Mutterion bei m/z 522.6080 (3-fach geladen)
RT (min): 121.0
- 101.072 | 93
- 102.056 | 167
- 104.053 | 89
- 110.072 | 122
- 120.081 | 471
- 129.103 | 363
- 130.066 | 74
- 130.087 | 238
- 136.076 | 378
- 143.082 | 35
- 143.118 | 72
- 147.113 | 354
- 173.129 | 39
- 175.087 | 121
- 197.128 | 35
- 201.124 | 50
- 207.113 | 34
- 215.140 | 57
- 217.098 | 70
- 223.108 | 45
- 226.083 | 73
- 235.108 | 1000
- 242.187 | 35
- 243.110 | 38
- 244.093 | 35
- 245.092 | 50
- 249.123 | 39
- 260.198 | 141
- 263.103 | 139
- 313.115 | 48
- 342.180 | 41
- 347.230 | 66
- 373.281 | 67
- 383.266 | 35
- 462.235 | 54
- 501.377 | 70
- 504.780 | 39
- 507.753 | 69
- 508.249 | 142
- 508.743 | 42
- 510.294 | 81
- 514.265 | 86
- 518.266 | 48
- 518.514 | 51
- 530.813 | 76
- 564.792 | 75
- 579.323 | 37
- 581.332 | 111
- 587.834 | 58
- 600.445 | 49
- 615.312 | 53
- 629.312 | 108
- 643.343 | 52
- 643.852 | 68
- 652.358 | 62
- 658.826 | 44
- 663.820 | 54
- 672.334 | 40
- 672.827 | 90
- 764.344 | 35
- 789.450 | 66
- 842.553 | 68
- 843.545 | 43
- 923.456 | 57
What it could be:
#1 DFENSMNQVKLLK 99%
Molecular formula: C68H112N18O22S
Calculated monoisotopic mass: 1564.7919 Da
Cleavages seen: 9 of 12
Observed mass: 1564.802 Da
Order not fixed by the main ion series: D1-F2, S5-M6, N7-Q8
Fragment assignments: 147.113 is y(1); 260.198 is y(2); 373.281 is y(3); 501.377 is y(4); 600.445 is y(5); 842.553 is y(7); 530.813 is y(9) 2+; 587.834 is y(10) 2+; 652.358 is y(11) 2+; 263.103 is b(2); 129.103 is y(1)-H2O; 130.087 is y(1)-NH3; 242.187 is y(2)-H2O; 579.323 is y(10)-NH3 2+; 245.092 is b(2)-H2O; 235.108 is a(2); 226.083 is internal EN-H2O; 243.110 is internal NQ; 244.093 is internal EN; 342.180 is internal NQV; 101.072 is imm Q; 102.056 is imm E; 104.053 is imm M; 120.081 is imm F

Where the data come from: Species of origin: Homo sapiens. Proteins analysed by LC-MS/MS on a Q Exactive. Peptides were generated by digestion with trypsin. Fragmentation = HCD.